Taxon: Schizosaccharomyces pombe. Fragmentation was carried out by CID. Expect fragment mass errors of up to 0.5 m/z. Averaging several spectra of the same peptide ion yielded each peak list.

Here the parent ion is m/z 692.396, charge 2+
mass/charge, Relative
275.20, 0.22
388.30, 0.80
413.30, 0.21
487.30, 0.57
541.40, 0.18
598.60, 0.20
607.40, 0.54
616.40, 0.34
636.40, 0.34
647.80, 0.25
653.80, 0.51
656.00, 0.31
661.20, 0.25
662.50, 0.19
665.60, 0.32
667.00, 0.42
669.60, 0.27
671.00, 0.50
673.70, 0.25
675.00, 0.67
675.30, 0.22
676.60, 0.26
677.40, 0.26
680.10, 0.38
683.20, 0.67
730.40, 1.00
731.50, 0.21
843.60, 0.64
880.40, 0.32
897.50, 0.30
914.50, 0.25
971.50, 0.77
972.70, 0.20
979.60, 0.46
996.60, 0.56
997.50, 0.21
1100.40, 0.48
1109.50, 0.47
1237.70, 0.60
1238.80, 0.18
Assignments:
y2	275.20
y3	388.30
y4	487.30
y5	616.40
y6	730.40
y7	843.60
y8	971.50
y10(2+)	607.40
b4	413.30
b5	541.40
b8	897.50
b9	996.60
b10	1109.50
b11	1237.70
y10-H2O(2+)	598.60
b6-H2O	636.40
p-H2O(2+)	683.20
y6 13C	731.50
b9 13C	997.50
b11 13C	1238.80
ID: GLLEQLNEVLQK
Match confidence: secure
Modified residues: none | Theoretical neutral mass: 1382.7769 Da | Matched intensity: 57% | From protein: Multicopy suppressor of chk1 protein 1 (msc1, Q9UT79) | Position in protein: 1042-1053 | Species: Schizosaccharomyces pombe | Residues the ladder does not order: G1-L2, L3-E4